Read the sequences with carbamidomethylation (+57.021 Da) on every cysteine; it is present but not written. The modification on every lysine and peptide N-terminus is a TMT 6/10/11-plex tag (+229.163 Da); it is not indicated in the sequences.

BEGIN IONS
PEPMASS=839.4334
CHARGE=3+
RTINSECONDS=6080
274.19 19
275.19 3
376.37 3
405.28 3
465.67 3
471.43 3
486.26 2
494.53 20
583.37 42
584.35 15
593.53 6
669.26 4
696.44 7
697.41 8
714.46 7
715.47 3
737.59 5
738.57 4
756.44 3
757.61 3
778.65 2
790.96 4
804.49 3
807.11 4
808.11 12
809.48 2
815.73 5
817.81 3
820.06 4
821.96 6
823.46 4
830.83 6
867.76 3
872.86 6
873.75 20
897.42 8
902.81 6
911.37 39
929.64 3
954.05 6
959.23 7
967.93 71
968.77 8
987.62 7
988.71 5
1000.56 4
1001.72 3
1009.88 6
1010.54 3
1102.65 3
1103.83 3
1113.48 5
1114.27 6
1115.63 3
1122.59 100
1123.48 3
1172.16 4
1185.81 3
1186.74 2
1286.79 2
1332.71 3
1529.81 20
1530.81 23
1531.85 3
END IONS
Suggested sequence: QLSWNAANATQDPGHLPPDVR (secure, 99%)
Elemental formula: C107[13C]4H171N32[15N]O34
Calculated mass: 2515.2771 Da
Share of listed intensity explained: 48%
Bonds covered: 10 of 20
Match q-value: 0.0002
Taxon: Homo sapiens
Precursor neutral mass: 2515.278 Da
Order not shown by the fragments: Q1-L2, S3-A6, N8-T10, P13-H15, P18-D19, V20-R21
Ions assigned:
m/z 274.19: y2
m/z 471.43: b2
m/z 486.26: y4
m/z 494.53: y9++
m/z 583.37: y5
m/z 584.35: y5 isotope
m/z 696.44: y6
m/z 756.44: b12-H2O++
m/z 911.37: b15++
m/z 929.64: b6
m/z 967.93: b16++
m/z 987.62: y9
m/z 988.71: y9 isotope
m/z 1000.56: b7
m/z 1001.72: b7 isotope
m/z 1102.65: y10
m/z 1286.79: b10
m/z 1529.81: b12
m/z 1530.81: b12 isotope

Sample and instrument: Sample from Homo sapiens. Sample details: run type: fraction series; strain: Jurkat; material: cells; health: T-cell acute lymphoblastic leukemia cell line; time: 4 hours; tmt channels: vehicle (DMSO) x3, ALV1 1 µM, ALV2 1 µM; fraction: 20. Proteins were cut into peptides with trypsin. The fragmentation method was CID, and the measurements were made on Orbitrap Fusion Lumos. Fragment masses are of low resolution, good to about 0.5 m/z.